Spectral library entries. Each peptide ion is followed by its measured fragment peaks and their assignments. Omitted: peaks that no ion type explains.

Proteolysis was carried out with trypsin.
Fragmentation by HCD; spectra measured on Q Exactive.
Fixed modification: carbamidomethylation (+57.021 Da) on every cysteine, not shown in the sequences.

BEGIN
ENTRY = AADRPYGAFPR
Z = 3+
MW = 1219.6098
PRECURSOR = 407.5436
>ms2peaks
mz:115.087 int:44 = a2
mz:120.081 int:9 = Imm-F
mz:136.076 int:17 = Imm-Y
mz:143.082 int:10 = b2
mz:175.119 int:11 = y1
mz:255.144 int:11 = y2-NH3
mz:272.135 int:12 = internal DR
mz:272.172 int:13 = y2
mz:473.749 int:8 = y8-NH3++
mz:482.263 int:49 = y8++
mz:539.771 int:68 = y9++
mz:547.300 int:12 = y5
mz:575.292 int:100 = y10++
mz:807.410 int:39 = y7
END
Conf.: near certain, 99%